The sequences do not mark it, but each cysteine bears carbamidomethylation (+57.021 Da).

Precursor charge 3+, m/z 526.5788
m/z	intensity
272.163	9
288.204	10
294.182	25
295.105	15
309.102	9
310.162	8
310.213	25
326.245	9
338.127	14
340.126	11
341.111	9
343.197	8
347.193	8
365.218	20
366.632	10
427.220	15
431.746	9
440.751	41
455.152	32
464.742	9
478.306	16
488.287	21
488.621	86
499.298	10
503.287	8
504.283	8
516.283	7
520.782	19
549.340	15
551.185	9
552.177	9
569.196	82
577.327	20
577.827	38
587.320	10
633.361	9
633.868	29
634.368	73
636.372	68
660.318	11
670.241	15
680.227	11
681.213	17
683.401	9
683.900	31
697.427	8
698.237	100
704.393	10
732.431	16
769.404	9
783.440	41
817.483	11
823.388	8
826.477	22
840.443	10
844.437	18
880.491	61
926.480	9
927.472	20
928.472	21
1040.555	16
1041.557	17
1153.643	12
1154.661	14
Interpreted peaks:
- internal SAL, 272.163
- y2, 294.182
- b3, 340.126
- b6-NH3²⁺, 341.111
- internal SALA, 343.197
- y3, 365.218
- y8-H2O²⁺, 431.746
- y8²⁺, 440.751
- b4, 455.152
- y4, 478.306
- internal PFSAL, 516.283
- y5, 549.340
- b5-H2O, 551.185
- b5, 569.196
- internal PFSALA, 587.320
- y6, 636.372
- a6, 670.241
- b6-H2O, 680.227
- b6-NH3, 681.213
- b6, 698.237
- y7, 783.440
- y8, 880.491
Candidate: HSDDNEPFSALAFK
Estimated probability: 99%
Lower-ranked matches: none
Theoretical neutral mass: 1576.7158 Da
Precursor mass error: -0.8 ppm
Explained intensity: 46%
Bonds covered: 10 of 13
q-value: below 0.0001
Precursor neutral mass: 1576.715 Da

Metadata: The protein sample was treated with trypsin for digestion. Tandem mass spectra were obtained on Orbitrap Exploris 480 by means of HCD fragmentation.